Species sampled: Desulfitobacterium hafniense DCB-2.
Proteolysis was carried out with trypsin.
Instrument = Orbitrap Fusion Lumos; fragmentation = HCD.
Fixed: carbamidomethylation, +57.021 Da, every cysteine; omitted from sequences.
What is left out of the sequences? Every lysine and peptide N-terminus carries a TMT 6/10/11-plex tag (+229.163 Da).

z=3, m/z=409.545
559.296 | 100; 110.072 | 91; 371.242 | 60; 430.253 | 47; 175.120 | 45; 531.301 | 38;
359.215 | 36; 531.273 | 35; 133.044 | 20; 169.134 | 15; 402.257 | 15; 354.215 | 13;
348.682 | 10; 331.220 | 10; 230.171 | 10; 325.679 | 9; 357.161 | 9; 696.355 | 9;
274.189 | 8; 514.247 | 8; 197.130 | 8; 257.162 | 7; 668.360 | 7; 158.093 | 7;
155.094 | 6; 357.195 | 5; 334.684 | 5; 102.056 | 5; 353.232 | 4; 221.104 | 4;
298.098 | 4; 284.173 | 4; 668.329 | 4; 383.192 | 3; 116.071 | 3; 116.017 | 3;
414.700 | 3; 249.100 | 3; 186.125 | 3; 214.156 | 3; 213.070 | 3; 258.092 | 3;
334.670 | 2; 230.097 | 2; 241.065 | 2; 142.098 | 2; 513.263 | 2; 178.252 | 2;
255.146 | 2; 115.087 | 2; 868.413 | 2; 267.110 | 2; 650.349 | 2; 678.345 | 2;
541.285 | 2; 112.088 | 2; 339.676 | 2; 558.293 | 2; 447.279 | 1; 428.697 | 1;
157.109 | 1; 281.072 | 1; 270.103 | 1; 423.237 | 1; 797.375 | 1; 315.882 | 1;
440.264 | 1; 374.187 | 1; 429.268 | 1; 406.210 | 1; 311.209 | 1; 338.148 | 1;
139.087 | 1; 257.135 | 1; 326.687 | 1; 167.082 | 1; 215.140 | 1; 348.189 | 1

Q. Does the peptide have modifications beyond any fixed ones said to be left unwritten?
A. None.

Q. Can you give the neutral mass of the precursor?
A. With 1.00728 as the proton mass, (m/z − 1.00728) × 3 = 1225.613 Da.

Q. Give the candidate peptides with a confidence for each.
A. EAEHCPVR
Posterior probability: 99%

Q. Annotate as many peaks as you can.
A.
imm E 102.06
imm H 110.07
imm R-NH3 112.09
imm C(cam) 133.04
y1-H2O 157.11
y1-NH3 158.09
int PV-CO 169.13
y1 175.12
y3 2+ 186.13
int PV 197.13
int CP-CO 230.10
cleaved tag 230.17
int EH-H2O 249.10
y2-NH3 257.16
int CP 258.09
int EH 267.11
int HC-CO 270.10
y2 274.19
int HC 298.10
a1 331.22
y5 2+ 334.67
int AEH 338.15
b4-H2O 2+ 339.68
b4 2+ 348.68
y3-H2O 353.23
y3-NH3 354.22
int CPV 357.16
b1 359.22
y3 371.24
a2 402.26
b5 2+ 428.70
b2 430.25
y4-H2O 513.26
y4-NH3 514.25
y4 531.27
a3 531.30
b3-H2O 541.29
b3 559.30
y5 668.33
a4 668.36
b4-H2O 678.35
b4 696.36
y6 797.38
y7 868.41

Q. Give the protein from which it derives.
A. Methyltransferase type 11 (Dhaf_3142, B8G0A4), residues 241 to 248.

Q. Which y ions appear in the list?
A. y1, y2, y3, y4, y5, y6 and y7.

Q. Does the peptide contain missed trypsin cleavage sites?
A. No.